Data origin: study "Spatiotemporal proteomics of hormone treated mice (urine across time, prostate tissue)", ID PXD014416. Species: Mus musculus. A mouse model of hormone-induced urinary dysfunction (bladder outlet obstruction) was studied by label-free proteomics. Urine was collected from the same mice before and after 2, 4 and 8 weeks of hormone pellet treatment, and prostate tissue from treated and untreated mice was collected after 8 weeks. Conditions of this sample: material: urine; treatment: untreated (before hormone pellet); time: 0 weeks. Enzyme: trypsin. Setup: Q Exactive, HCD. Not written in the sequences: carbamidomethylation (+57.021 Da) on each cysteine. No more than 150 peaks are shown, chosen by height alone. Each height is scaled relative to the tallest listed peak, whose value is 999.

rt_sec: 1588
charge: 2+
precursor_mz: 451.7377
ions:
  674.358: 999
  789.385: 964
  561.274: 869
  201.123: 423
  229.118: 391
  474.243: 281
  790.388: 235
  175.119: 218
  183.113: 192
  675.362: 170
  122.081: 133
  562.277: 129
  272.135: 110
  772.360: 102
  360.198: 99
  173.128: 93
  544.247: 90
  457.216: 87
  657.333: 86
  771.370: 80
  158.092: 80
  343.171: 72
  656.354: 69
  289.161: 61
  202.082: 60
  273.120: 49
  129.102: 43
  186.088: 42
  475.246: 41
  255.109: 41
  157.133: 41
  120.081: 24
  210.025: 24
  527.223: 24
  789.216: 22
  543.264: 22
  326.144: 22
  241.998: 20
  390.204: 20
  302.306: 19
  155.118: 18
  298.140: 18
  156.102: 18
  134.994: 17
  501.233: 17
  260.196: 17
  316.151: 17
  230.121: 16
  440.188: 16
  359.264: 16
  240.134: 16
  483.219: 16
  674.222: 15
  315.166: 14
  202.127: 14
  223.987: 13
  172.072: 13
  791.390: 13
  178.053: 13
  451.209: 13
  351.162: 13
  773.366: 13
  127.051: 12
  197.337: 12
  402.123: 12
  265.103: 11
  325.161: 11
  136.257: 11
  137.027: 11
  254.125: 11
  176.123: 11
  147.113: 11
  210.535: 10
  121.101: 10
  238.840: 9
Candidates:
#1 IDLSNANR, 99%
Elemental formula: C36H63N13O14 | Theoretical neutral mass: 901.4617 Da | Error: -1.0 ppm | Matched intensity: 85% | Cleavages seen: 7 of 7 | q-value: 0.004
Peak labels:
y1-NH3	158.092
y1	175.119
y1 M+1	176.123
internal-NA	186.088
a2	201.123
internal-SN	202.082
a2 M+1	202.127
b2	229.118
b2 M+1	230.121
internal-SNA-H2O	255.109
y2-NH3	272.135
internal-SNA	273.120
y2	289.161
internal-DLS-H2O	298.140
internal-LSN	315.166
internal-DLS	316.151
y3-NH3	343.171
y3	360.198
y4-NH3	457.216
y4	474.243
y4 M+1	475.246
y5-H2O	543.264
y5-NH3	544.247
y5	561.274
y5 M+1	562.277
y6-H2O	656.354
y6-NH3	657.333
y6	674.358
y6 M+1	675.362
y7-H2O	771.370
y7-NH3	772.360
y7-NH3 M+1	773.366
y7	789.385
y7 M+1	790.388
y7 M+2	791.390